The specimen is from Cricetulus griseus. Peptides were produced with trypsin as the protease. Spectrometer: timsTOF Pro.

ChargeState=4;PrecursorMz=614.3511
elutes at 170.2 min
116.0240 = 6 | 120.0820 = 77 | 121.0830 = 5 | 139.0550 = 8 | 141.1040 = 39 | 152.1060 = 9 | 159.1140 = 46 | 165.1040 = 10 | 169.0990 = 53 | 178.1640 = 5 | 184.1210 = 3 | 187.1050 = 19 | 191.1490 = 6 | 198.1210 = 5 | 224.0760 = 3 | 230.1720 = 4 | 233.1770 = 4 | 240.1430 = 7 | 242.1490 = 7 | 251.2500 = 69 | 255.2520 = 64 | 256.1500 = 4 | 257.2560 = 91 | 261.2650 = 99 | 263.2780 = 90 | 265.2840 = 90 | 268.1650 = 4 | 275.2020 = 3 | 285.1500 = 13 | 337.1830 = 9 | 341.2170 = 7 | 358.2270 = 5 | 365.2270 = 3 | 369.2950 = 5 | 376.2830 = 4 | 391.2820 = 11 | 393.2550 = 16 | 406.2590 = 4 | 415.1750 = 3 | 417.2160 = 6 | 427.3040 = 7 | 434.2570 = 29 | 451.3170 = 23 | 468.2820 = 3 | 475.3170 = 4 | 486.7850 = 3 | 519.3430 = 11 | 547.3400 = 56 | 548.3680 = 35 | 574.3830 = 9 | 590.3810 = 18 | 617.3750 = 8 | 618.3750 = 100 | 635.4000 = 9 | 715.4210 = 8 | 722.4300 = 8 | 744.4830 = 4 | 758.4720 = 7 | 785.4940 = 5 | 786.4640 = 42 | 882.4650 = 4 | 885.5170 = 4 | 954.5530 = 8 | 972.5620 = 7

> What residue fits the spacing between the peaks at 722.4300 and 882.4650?
The residue matching the gap of 160.0350 is cysteine (C) with carbamidomethylation, residue mass 160.0306.

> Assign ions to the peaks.
451.3170,y1 +K[TMTpro]
548.3680,y2 +P
635.4000,y3 +S
722.4300,y4 +S
882.4650,y5 +C[Carbamidomethyl]
434.2570,b1 +[TMTpro]-E
547.3400,b2 +L
618.3750,b3 +A
715.4210,b4 +P
786.4640,b5 +A
972.5620,b7 +VS
954.5530,b7-H2O
406.2590,a1
519.3430,a2
590.3810,a3
758.4720,a5
268.1650,int(PAV)
341.2170,int(VLQ)
120.0820,imm F

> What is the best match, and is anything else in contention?
[TMTpro]-ELAPAVSVLQLFC[Carbamidomethyl]SSPK[TMTpro]
Reliability: high
Close rivals: none

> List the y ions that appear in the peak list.
y1, y2, y3, y4 and y5.

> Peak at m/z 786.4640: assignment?
mz=786.4640; ion=b5; description=the first 5 residues (ELAPA), charge 1+

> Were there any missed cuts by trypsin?
There are none.